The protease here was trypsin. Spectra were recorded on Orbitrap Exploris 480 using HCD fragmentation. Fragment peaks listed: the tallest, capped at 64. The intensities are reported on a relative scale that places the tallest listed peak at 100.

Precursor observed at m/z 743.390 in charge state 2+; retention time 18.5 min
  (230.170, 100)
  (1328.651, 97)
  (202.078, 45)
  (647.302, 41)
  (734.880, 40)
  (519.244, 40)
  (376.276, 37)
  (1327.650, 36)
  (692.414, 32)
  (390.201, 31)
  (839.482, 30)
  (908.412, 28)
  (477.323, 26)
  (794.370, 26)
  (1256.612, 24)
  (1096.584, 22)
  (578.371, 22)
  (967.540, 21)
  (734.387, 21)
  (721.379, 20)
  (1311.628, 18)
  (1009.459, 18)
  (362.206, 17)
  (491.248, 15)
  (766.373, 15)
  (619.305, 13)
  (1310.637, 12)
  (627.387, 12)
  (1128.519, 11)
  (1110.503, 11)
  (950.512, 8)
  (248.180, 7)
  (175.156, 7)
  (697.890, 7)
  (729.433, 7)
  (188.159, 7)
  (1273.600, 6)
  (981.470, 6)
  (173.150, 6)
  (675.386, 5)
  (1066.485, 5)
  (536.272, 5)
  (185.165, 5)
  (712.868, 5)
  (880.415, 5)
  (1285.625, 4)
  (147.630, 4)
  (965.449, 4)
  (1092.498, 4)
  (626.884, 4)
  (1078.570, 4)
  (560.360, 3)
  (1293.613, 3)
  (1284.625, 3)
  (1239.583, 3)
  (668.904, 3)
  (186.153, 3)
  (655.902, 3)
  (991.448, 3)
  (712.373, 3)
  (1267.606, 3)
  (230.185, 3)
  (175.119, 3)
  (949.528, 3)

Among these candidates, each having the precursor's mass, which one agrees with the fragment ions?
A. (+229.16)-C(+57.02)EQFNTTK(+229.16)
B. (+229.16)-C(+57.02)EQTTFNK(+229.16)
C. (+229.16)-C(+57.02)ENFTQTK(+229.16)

The answer is (+229.16)-C(+57.02)EQFNTTK(+229.16), option A. Tally of matched b and y ions: 14 for A, 8 for B and 8 for C.

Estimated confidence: 99%
Peaks accounted for:
376.28  y1
477.32  y2
578.37  y3
692.41  y4
839.48  y5
967.54  y6
1096.58  y7
390.20  b1
519.24  b2
647.30  b3
794.37  b4
908.41  b5
1009.46  b6
1110.50  b7
560.36  y3-H2O
675.39  y4-NH3
949.53  y6-H2O
950.51  y6-NH3
1078.57  y7-H2O
991.45  b6-H2O
1092.50  b7-H2O
362.21  a1
491.25  a2
619.31  a3
766.37  a4
880.42  a5
981.47  a6
734.39  precursor-H2O 2+
734.88  precursor-NH3 2+
230.17  tag ion